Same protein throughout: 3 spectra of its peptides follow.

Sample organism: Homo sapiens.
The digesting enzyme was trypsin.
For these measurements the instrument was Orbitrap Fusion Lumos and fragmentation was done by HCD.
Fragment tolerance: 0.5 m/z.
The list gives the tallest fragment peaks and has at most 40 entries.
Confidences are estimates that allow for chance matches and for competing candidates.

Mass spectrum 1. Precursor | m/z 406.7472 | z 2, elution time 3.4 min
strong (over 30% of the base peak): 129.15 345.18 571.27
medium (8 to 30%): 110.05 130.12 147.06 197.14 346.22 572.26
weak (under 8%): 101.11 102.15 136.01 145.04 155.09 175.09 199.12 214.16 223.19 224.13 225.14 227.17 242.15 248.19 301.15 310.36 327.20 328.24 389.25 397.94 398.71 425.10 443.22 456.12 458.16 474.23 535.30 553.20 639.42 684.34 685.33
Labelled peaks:
147.06,y1
248.19,y2
345.18,y3
474.23,y4
571.27,y5
684.34,y6
242.15,b2
129.15,y1-18
327.20,y3-18
456.12,y4-18
553.20,y5-18
224.13,b2-18
225.14,b2-17
101.11,a1
214.16,a2
572.26,y5 isotope
685.33,y6 isotope
Top hit: KIPEPTK, 99%

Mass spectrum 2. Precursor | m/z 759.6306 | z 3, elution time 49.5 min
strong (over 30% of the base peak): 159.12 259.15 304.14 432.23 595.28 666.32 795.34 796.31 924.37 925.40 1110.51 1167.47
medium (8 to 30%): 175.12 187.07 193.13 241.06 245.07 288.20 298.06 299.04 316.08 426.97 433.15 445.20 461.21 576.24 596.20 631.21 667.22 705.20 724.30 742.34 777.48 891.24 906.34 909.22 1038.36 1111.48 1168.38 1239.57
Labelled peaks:
175.12,y1
304.14,y2
432.23,y3
595.28,y4
666.32,y5
795.34,y6
924.37,y7
1110.51,y8
1239.57,y9
259.15,b2
316.08,b3
909.22,b8
1038.36,b9
1167.47,b10
906.34,y7-18
241.06,b2-18
299.04,b3-17
461.21,b4-18
576.24,b5-18
705.20,b6-18
288.20,a3
298.06,b3-18 or y4(2+)
159.12,Imm-W
596.20,y4 isotope
667.22,y5 isotope
796.31,y6 isotope
925.40,y7 isotope
1111.48,y8 isotope
1168.38,b10 isotope
Top hit: EEGYDEGEEEWEEAYQER, 99%

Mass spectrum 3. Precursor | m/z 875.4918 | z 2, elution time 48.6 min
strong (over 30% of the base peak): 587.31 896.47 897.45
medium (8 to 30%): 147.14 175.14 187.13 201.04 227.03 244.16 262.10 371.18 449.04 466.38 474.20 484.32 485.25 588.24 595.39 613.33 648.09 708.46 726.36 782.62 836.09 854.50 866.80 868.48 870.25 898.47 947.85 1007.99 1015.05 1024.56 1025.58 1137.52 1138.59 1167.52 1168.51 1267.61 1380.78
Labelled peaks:
175.14,y1
262.10,y2
474.20,y4
587.31,y5
896.47,y8
449.04,y8(2+)
1024.56,y9
1137.52,y10
371.18,b3
484.32,b4
613.33,b5
726.36,b6
854.50,b7
244.16,y2-18
466.38,b4-18
595.39,b5-18
708.46,b6-18
866.80,prec-18(2+)
588.24,y5 isotope
897.45,y8 isotope
Top hit: EIKLELKPPDIPDSR, 99%

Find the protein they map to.
Titin (TTN, Q8WZ42).